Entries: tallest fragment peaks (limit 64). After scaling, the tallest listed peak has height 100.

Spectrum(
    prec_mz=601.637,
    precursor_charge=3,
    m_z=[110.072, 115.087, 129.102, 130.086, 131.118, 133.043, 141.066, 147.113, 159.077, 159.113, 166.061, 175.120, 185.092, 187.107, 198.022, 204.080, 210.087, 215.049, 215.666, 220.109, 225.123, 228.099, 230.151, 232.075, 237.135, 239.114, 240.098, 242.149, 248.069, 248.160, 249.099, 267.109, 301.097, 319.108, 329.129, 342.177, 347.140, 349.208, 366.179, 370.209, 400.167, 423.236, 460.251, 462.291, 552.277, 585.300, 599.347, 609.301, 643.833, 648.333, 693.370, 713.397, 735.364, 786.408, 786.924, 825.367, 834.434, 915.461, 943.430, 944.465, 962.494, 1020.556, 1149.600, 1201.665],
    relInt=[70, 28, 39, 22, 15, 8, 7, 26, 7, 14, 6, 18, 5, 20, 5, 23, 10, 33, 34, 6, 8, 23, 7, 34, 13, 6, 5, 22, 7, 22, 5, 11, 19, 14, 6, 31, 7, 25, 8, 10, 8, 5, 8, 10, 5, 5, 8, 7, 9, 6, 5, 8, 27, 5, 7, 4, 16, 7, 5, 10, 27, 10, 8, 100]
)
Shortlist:
- AC(+57.02)SVVHEGLHNHLTTK: 99%
PTMs: carbamidomethylation on C2
Elemental formula: C76H123N25O24S
Calculated mass: 1801.8894 Da
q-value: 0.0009
Order not shown by the fragments: A1-C2, G8-H10
Assignments: imm(H) 110.07, y1-H2O+ 129.10, b2+ 232.08, y1+ 147.11, y3+ 349.21, a2+ 204.08, y2+ 248.16, y1-NH3+ 130.09, b3-H2O+ 301.10, b3+ 319.11, y9+ 1020.56, y4+ 462.29, y11++ 643.83, y10+ 1149.60, y6+ 713.40, y5+ 599.35, int(VHE) 366.18, imm(C(cam)) 133.04, b4-H2O+ 400.17, int(C(+57.02)SV) 347.14, y2-H2O+ 230.15, int(C(+57.02)SV-H2O) 329.13, int(SVVH) 423.24, y12++ 693.37, y14++ 786.41

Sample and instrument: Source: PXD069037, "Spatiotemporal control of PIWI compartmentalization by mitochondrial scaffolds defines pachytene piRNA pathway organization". The biological material was derived from Mus musculus. Sample details: material: testis; genotype: wild type; time: adult; extract: immunoprecipitate. Protease for the digest: trypsin. Data acquired on Q Exactive. Charge deconvolution was applied to those fragments whose charge was readable.